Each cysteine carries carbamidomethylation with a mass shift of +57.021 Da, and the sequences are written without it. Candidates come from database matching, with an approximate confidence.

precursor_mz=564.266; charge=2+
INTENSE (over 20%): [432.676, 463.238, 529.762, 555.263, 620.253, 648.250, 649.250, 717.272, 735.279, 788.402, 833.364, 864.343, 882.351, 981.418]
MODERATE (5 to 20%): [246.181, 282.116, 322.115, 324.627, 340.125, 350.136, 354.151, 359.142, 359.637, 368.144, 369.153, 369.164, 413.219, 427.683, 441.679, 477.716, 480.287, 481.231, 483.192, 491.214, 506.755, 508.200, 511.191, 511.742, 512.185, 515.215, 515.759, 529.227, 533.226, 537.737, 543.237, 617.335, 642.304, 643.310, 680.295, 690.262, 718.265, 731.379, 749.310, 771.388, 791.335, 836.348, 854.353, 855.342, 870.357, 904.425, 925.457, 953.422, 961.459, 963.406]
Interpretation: DSHGNHSFVK [0.99]
Mods: none
Molecular formula: C48H70N16O16
Theoretical neutral mass: 1126.5156 Da
Cleavages seen: 9 of 9
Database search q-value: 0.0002
Order not shown by the fragments: none
Fragment assignments:
246.181,y2
322.115,b3-H2O
324.627,b6++
340.125,b3
359.142,b7-H2O++
359.637,b7-NH3++
368.144,b7++
432.676,b8-H2O++
441.679,b8++
463.238,y8++
480.287,y4
483.192,a5
491.214,b9++
506.755,y9++
511.191,b5
555.263,precursor-H2O++
617.335,y5
620.253,a6
648.250,b6
717.272,b7-H2O
718.265,b7-NH3
731.379,y6
735.279,b7
771.388,y7-NH3
788.402,y7
854.353,a8
864.343,b8-H2O
882.351,b8
925.457,y8
953.422,a9
963.406,b9-H2O
981.418,b9

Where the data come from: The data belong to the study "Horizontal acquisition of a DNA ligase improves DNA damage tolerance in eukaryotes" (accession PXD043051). Source species: Adineta vaga. Protein cleavage by trypsin. Instrument of acquisition: timsTOF Pro.